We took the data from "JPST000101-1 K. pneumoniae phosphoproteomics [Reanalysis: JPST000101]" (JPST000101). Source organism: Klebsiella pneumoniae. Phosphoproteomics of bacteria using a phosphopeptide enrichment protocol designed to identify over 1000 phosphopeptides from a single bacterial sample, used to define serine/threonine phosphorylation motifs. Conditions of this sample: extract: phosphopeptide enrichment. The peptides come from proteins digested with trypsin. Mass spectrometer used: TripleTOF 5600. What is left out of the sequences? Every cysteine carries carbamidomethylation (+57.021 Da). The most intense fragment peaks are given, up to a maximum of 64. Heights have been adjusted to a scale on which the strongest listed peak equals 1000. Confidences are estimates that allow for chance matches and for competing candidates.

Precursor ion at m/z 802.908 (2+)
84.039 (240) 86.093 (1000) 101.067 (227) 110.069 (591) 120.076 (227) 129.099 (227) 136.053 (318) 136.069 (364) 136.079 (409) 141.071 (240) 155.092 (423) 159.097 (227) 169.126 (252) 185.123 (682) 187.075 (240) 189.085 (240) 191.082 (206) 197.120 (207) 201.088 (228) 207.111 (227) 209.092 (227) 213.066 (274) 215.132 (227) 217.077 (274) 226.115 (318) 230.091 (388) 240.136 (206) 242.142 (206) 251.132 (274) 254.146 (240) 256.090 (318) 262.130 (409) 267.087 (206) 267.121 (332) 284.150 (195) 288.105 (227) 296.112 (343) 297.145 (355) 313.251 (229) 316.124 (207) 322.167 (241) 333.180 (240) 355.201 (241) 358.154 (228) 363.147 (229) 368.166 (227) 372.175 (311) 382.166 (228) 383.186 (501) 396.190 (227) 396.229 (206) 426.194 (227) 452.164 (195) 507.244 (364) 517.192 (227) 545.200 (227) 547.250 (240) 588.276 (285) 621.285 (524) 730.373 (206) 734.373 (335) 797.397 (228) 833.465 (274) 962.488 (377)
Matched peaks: y3 +ADK (333.180) | y5 +SS (507.244) | y6 +N (621.285) | y7 +L (734.373) | y9 +EV (962.488)
Sequence: LADTLEEVLNSSADK
Match confidence: 70%
Could also be: none in contention
Precursor neutral mass: 1603.801 Da